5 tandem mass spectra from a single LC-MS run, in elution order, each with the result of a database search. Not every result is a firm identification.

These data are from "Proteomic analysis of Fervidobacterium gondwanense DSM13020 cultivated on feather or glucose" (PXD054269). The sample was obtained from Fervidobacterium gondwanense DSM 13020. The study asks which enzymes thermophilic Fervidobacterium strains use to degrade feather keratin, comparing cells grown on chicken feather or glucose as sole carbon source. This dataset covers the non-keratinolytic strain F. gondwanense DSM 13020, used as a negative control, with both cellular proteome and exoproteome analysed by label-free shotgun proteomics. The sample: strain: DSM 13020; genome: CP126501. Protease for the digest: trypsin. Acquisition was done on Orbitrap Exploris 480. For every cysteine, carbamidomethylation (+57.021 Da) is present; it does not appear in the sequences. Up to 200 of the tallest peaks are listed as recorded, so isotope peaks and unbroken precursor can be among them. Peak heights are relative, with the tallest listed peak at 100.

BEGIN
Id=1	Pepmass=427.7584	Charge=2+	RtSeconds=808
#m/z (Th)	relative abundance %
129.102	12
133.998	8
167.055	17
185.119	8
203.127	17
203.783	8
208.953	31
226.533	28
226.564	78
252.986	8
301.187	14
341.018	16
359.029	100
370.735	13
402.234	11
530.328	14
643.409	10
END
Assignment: NPIKTPGK 98%
PTMs: none | Precursor error: +0.1 ppm
Explained peaks: y3 +PGK = 301.187; y4 +T = 402.234; y5 +K = 530.328; y6 +I = 643.409; y7(2+) +P = 370.735; y1-H2O = 129.102

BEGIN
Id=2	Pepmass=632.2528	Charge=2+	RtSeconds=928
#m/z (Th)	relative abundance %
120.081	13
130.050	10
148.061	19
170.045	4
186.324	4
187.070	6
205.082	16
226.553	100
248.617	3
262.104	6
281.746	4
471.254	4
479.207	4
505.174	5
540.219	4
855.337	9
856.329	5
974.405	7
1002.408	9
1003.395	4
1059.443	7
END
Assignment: no confident match

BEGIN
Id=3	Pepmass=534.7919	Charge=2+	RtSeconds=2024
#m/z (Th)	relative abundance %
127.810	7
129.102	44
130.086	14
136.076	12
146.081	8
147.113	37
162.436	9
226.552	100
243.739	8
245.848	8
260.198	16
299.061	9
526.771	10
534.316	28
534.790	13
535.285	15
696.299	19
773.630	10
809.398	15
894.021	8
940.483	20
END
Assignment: KGDMTYILK 90%
PTMs: none | Precursor error: +0.7 ppm
Explained peaks: y1 +K = 147.113; y2 +L = 260.198; y8 = 940.483; b6 = 696.299; b7 +I = 809.398; y1-H2O = 129.102; y1-NH3 = 130.086; p(2+) = 534.790; Y immonium = 136.076

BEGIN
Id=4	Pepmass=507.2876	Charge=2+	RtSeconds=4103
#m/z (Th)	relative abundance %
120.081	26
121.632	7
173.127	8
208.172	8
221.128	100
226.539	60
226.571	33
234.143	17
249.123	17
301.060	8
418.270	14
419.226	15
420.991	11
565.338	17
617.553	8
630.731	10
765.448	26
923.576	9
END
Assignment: TFTVFAISK 85%
PTMs: none | Precursor error: +1.3 ppm
Explained peaks: y2 +SK = 234.143; y4 +AI = 418.270; y5 +F = 565.338; y7 +TV = 765.448; b2 +TF = 249.123; a2 = 221.128; internal TVFA = 419.226; F immonium = 120.081

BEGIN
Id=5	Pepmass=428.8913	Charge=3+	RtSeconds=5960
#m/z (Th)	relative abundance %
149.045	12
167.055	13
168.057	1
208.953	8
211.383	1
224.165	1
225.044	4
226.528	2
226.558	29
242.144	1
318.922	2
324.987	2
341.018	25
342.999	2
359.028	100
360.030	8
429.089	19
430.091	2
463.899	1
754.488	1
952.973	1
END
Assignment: no confident match